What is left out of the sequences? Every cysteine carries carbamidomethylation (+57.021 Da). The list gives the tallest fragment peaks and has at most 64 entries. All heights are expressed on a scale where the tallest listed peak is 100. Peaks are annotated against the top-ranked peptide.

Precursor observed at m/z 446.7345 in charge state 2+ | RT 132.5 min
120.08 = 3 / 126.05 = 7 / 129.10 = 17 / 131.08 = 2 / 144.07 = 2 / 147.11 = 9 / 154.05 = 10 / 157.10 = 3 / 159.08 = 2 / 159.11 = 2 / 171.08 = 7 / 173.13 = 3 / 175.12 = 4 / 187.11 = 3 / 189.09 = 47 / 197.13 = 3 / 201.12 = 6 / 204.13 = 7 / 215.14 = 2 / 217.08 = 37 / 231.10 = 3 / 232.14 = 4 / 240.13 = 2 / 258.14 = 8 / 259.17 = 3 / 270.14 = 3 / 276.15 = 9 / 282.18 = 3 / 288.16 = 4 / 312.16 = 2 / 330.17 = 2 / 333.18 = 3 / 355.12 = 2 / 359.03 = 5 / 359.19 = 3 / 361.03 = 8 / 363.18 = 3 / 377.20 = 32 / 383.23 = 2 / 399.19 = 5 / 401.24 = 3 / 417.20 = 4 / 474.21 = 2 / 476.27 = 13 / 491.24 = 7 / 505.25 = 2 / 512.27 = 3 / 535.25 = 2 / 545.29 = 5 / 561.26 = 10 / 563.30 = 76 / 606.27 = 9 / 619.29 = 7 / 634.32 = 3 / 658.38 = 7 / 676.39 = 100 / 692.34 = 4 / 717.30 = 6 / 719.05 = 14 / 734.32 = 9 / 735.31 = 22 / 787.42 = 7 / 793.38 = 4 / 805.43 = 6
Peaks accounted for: y1 +K at 147.11, y2 +E at 276.15, y3 +T at 377.20, y4 +V at 476.27, y5 +S at 563.30, y6 +I at 676.39, y7 +E at 805.43, b2 +SE at 217.08, b3 +I at 330.17, b4 +S at 417.20, y1-H2O at 129.10, y2-H2O at 258.14, y3-H2O at 359.19, y5-H2O at 545.29, y6-H2O at 658.38, y7-H2O at 787.42, b3-H2O at 312.16, b4-H2O at 399.19, a2 at 189.09, internal SV-CO at 159.11, internal IS-CO at 173.13, internal SV at 187.11, internal IS at 201.12, internal TE at 231.10, internal SVT-H2O at 270.14, internal SVT at 288.16, internal ISVT at 401.24
Possible peptides:
1. SEISVTEK	confident, 99%
Formula: C37H65N9O16
Monoisotopic mass: 891.4549 Da
Error: -0.5 ppm
Explained intensity: 68%
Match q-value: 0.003
Residues whose order the peaks leave open: none

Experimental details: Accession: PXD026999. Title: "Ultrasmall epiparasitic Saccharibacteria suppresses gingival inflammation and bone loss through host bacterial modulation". The sample was prepared from Schaalia odontolytica. Sample details: material: cell wall; medium: brain heart infusion (BHI) broth; time: 24 h growth; extract: mutanolysin-released cell wall proteins. The enzyme used for digestion was trypsin. Mass spectrometer used: Orbitrap Fusion.